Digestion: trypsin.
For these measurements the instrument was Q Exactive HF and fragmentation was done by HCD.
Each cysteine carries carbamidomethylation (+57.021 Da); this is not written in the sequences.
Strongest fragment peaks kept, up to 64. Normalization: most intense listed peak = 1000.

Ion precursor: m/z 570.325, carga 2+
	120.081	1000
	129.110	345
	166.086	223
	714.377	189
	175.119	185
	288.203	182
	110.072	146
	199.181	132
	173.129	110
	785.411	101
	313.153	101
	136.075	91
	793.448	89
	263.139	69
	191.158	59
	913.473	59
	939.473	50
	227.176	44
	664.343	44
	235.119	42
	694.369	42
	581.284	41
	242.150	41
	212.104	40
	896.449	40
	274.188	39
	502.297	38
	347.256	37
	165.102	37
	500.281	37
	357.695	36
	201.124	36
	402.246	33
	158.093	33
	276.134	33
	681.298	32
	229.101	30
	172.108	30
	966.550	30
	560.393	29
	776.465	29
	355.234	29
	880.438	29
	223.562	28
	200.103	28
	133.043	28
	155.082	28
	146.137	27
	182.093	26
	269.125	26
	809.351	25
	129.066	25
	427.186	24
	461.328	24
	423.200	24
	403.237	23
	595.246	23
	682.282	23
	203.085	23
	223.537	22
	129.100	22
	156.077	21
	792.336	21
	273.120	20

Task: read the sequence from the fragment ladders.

Precursor m/z 570.325, charge 2+, neutral mass 1138.635 Da.

The y series is read from the C-terminus and starts from water plus a proton (19.018):
y1 175.119: +156.101 = R
y2 288.203: +113.084 = L/I
y4 502.297: +214.094 = perhaps D + V (order unknown)
y6 714.377: +212.080 = perhaps D + P (order unknown)
y7 785.411: +71.034 = A
y8 913.473: +128.062 = Q
Beyond the last y ion, up to the whole peptide (MH+): 226.17 = possibly L/I + L/I

Here is the b series, read from the N-terminus and starting from a proton (1.007):
b2 227.176: +226.169 = possibly L/I + L/I
b3 355.234: +128.058 = Q

These singly charged ions give only part of the sequence: <gap 226.169>QA<gap 212.080><gap 214.094>LR. I and L are not distinguished.

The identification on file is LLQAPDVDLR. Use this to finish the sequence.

226.169 Da is LL, whose residues add up to 226.168.
212.080 Da is PD, whose residues add up to 212.080.
214.094 Da is VD, whose residues add up to 214.095.
Peptide mass: 1138.635 Da (calculated).

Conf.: very strong, 99%
Fragment ions: y1-NH3 (158.093), y1 (175.119), a2 (199.181), b2 (227.176), y2 (288.203), b3 (355.234), y6(2+) (357.695), internal PDVD (427.186), y4 (502.297), y6 (714.377), y7 (785.411), y8-NH3 (896.449), y8 (913.473)